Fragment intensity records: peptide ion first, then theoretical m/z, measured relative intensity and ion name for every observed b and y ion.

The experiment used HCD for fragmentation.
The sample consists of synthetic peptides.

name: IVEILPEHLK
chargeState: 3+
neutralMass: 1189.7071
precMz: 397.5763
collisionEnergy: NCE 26
moz: [978.5618,849.5193,736.4352,623.3511,539.3188,526.2984,489.7846,455.2864,425.2633,397.2558,368.7213,342.2024,312.1792,260.1969,213.1598,147.1128]
RelativeIntensity: [0.03,0.15,0.31,1.00,0.01,0.07,0.01,0.05,0.01,0.14,0.09,0.26,0.29,0.03,0.20,0.03]
annotation: ["y8+","y7+","y6+","y5+","y9++","y4+","y8++","b4+","y7++","y3+","y6++","b3+","y5++","y2+","b2+","y1+"]

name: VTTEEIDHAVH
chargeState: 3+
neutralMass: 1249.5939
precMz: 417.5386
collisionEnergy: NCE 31
moz: [996.4633,949.4374,820.3948,691.3522,673.3403,578.2681,576.2700,525.7462,498.7353,475.2223,463.2412,410.7010,346.1797,326.1823,255.1452,232.1242,201.1234,156.0768]
RelativeIntensity: [0.03,0.11,0.18,0.13,0.01,0.22,0.12,0.19,0.02,0.12,0.16,0.09,0.04,0.14,0.09,0.03,0.19,1.00]
annotation: ["b9+","y8+","y7+","y6+","b6+","y5+","y10++","y9++","b9++","y8++","y4+","y7++","y6++","y3+","y2+","y4++","b2+","y1+"]

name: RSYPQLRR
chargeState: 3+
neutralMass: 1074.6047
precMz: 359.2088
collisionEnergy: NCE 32
moz: [745.3992,669.4155,632.3151,504.2565,460.2591,451.2538,444.3041,416.7430,407.2037,335.2114,331.2201,244.1404,175.1190]
RelativeIntensity: [0.09,0.08,0.13,0.06,0.71,0.07,0.04,0.09,1.00,0.35,0.04,0.29,0.58]
annotation: ["b6+","y5+","b5+","b4+","y7++","b7++","y3+","y6++","b3+","y5++","y2+","b2+","y1+"]

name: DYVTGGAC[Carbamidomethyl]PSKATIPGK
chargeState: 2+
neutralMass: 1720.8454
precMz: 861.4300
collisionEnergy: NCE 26
moz: [1421.6730,1344.6940,1308.5889,1243.6464,1207.5413,1186.6249,1129.6034,1058.5663,898.5356,824.3243,803.9165,722.3848,672.8506,664.2937,654.7981,622.3268,593.8161,593.2566,586.3559,515.3188,479.2137,414.2711,378.1660,301.1870,279.0975,204.1343,147.1128]
RelativeIntensity: [0.34,0.07,0.04,0.07,0.02,0.03,0.02,0.06,0.12,0.04,0.06,0.08,0.18,0.03,0.01,0.07,0.02,0.01,0.02,0.02,0.04,0.05,0.07,1.00,0.12,0.03,0.03]
annotation: ["b14+","y14+","b13+","y13+","b12+","y12+","y11+","y10+","y9+","b8+","y16++","y15++","y14++","b7+","b13++","y13++","y12++","b6+","y6+","y5+","b4+","y4+","b3+","y3+","b2+","y2+","y1+"]

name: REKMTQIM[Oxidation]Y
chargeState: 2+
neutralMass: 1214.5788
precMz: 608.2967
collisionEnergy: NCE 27
moz: [1034.5122,887.4767,774.3927,671.3069,646.3341,570.2592,545.2864,517.7597,444.2420,442.2006,414.2459,387.7000,329.1166,286.1510,182.0812]
RelativeIntensity: [0.05,1.00,0.65,0.03,0.16,0.03,0.18,0.48,0.40,0.23,0.10,0.10,1.00,0.08,0.10]
annotation: ["b8+","b7+","b6+","y5+","b5+","y4+","b4+","b8++","b7++","y3+","b3+","b6++","y2+","b2+","y1+"]

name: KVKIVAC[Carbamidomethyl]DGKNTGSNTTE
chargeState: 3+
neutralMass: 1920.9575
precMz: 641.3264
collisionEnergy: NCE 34
moz: [971.5342,914.5128,887.9595,837.4356,799.4858,786.9117,729.8903,686.3743,657.8635,639.4552,568.4181,550.3182,469.3497,457.7600,400.2466,356.2656,350.1558,320.2312,249.1081,228.1707,148.0604]
RelativeIntensity: [0.03,0.07,0.01,0.09,0.05,0.22,0.14,0.07,0.05,0.15,0.22,0.04,0.15,0.04,0.03,0.15,0.04,0.03,1.00,0.23,0.97]
annotation: ["b9+","b8+","b17++","b16++","b7+","b15++","b14++","b13++","b12++","b6+","b5+","b10++","b4+","b8++","b7++","b3+","y3+","b6++","y2+","b2+","y1+"]

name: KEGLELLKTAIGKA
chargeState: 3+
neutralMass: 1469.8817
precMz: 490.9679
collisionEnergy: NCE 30
moz: [1043.6459,914.6033,911.5560,801.5193,783.4611,691.4243,688.4352,671.9006,670.3770,627.3768,607.3793,598.8661,560.3402,557.2930,542.3240,522.3266,506.8055,459.2926,457.8053,456.2816,428.2504,388.2554,344.7213,280.6738,275.1714,258.1448,218.1499]
RelativeIntensity: [0.09,0.17,0.17,0.22,0.83,0.09,0.61,0.78,0.83,0.30,0.52,0.17,1.00,0.43,0.30,0.09,0.17,0.43,0.13,0.04,0.09,0.39,0.26,0.04,0.52,0.09,0.35]
annotation: ["y10+","y9+","b8+","y8+","b7+","b13++","y7+","y13++","b6+","b12++","y12++","b11++","y6+","b5+","b10++","y10++","b9++","y5+","y9++","b8++","b4+","y4+","y7++","y6++","y3+","b2+","y2+"]

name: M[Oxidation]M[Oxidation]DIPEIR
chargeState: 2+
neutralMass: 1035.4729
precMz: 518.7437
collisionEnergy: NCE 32
moz: [889.4448,742.4094,627.3824,523.1891,514.2984,445.2260,417.2456,410.1050,295.0781,288.2030,257.6528,175.1190]
RelativeIntensity: [0.04,0.34,0.32,0.06,1.00,0.04,0.05,0.19,0.13,0.36,0.08,0.15]
annotation: ["y7+","y6+","y5+","b4+","y4+","y7++","y3+","b3+","b2+","y2+","y4++","y1+"]

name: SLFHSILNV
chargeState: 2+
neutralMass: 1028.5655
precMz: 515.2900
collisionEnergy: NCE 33
moz: [912.4938,829.4567,798.4509,685.3668,682.3882,572.2827,485.2507,399.7291,348.1918,345.2133,343.1870,232.1292,201.1234,118.0863]
RelativeIntensity: [0.27,0.04,0.60,0.94,0.01,1.00,0.63,0.03,0.01,0.04,0.04,0.59,0.22,0.49]
annotation: ["b8+","y7+","b7+","b6+","y6+","b5+","b4+","b7++","b3+","y3+","b6++","y2+","b2+","y1+"]

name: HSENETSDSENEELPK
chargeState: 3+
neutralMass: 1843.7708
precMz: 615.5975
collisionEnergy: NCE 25
moz: [1488.5358,1248.5590,1230.4506,1147.5114,1116.4076,1060.4794,987.3650,945.4524,900.3330,858.4203,801.3135,785.3060,744.7715,729.3777,698.2740,680.2502,624.7831,597.2263,574.2593,558.7075,530.7433,494.1862,486.2922,473.2298,468.1837,450.6701,429.7138,393.1566,365.1925,357.2496,354.1408,349.6407,299.1168,244.1656,225.0982,147.1128]
RelativeIntensity: [0.05,0.02,0.04,0.29,0.12,0.29,0.11,0.40,0.37,0.28,0.07,0.20,0.09,0.56,0.35,0.42,0.04,0.71,0.07,0.01,0.04,0.12,0.13,0.12,0.14,0.01,0.02,0.01,0.02,0.16,0.02,0.27,0.10,1.00,0.02,0.07]
annotation: ["b13+","y11+","b11+","y10+","b10+","y9+","b9+","y8+","b8+","y7+","b14++","b7+","b13++","y6+","b6+","b12++","y11++","b5+","y10++","b10++","y9++","b9++","y4+","y8++","b4+","b8++","y7++","b7++","y6++","y3+","b3+","b6++","b5++","y2+","b2+","y1+"]

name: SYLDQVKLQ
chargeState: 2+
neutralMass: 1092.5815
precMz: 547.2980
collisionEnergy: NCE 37
moz: [947.5197,843.4935,730.4094,706.3406,615.3824,487.3239,479.2137,388.2554,364.1867,260.1605,251.1026,147.0764]
RelativeIntensity: [0.04,0.23,0.43,0.04,0.19,0.33,0.05,0.90,0.08,0.30,1.00,0.27]
annotation: ["b8+","y7+","y6+","b6+","y5+","y4+","b4+","y3+","b3+","y2+","b2+","y1+"]